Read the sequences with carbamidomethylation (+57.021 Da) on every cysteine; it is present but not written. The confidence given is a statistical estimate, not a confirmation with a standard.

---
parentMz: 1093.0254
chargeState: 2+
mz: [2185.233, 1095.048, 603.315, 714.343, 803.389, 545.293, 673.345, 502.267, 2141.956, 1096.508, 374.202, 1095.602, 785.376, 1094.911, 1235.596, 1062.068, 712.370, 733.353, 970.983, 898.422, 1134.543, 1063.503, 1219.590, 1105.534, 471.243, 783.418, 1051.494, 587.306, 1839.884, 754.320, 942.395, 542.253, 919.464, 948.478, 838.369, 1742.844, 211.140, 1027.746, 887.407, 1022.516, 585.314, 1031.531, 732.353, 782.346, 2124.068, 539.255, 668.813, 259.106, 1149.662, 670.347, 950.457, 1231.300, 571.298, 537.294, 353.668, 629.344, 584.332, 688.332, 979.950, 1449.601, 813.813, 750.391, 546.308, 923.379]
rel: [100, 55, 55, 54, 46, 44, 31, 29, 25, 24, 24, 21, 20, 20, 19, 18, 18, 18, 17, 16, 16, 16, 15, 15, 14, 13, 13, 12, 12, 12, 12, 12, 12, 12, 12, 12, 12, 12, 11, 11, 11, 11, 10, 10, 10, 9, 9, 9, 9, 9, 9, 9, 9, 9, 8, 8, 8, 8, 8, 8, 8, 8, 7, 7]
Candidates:
#1 (+26)-ALYQTEAFTADFQQPTEAK (confidence 0.90)
Precursor error: -0.6 ppm; Matched intensity: 39%; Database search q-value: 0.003; Protein: Serine protease inhibitor A3K (Serpina3k, P07759); Position in protein: 158-176; Measured neutral mass: 2184.036 Da; Residues whose order the peaks leave open: A1-L2, F12-Q13, P15-K19
Peak identities: 211.140 [b2], 374.202 [b3], 502.267 [b4], 545.293 [y5], 585.314 [b5-H2O], 603.315 [b5], 673.345 [y6], 714.343 [b6-H2O], 732.353 [b6], 785.376 [b7-H2O], 803.389 [b7], 948.478 [y8], 950.457 [b8], 1051.494 [b9], 1063.503 [y9], 1105.534 [b10-NH3], 1134.543 [y10], 1235.596 [y11]

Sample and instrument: Biological source: Mus musculus. Sample details: material: sperm from caudal epididymis; time: 8 weeks old; multiplexed genotypes: Tmem232 knockout and wild type. The proteins were cleaved with trypsin. Data acquired on timsTOF Pro. Multiply charged fragments may be listed at their singly charged m/z, since the data were charge-deconvoluted.